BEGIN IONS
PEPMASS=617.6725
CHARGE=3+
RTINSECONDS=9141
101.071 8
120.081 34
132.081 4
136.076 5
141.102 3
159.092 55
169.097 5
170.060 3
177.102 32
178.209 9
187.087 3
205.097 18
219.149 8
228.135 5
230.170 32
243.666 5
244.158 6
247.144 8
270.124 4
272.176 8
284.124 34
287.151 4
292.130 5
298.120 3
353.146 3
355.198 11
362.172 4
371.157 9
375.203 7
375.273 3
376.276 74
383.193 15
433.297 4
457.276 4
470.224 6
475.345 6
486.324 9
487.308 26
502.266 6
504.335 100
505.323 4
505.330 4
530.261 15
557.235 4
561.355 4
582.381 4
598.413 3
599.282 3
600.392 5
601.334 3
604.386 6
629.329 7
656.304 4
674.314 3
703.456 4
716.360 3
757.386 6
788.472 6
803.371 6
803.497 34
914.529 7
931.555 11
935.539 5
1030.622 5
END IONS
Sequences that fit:
1. GFSPADVFVQWLQK(+229.16) | 0.99
Molecular formula: C86[13C]4H132N19[15N]O22
Precursor mass error: +1.5 ppm
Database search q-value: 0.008
Protein: Ig-like domain-containing protein (A0ABI7X151)
Position in protein: 17-30
Taxon: Felis catus
Neutral mass: 1849.996 Da
Peak annotations:
immonium Q: 101.07
immonium F: 120.08
internal PA-28: 141.10
immonium W: 159.09
internal PA: 169.10
a2: 177.10
b2-18: 187.09
b2: 205.10
internal VF-28: 219.15
internal VQ: 228.14
intact tag: 230.17
y2-17^2: 244.16
internal VF: 247.14
internal PAD: 284.12
b3: 292.13
internal DVF: 362.17
internal SPAD: 371.16
internal FVQ: 375.20
y1: 376.28
internal PADV: 383.19
y2-18: 486.32
y2-17: 487.31
y2: 504.34
internal PADVF: 530.26
b6-18: 557.24
y3-17: 600.39
internal PADVFV: 629.33
b7-18: 656.30
b7: 674.31
b8-18: 803.37
y4: 803.50
y5-17: 914.53
y5: 931.56
y6: 1030.62

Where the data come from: The sample was prepared from Felis catus. Protease: trypsin. The measurements were made on Orbitrap Fusion Lumos.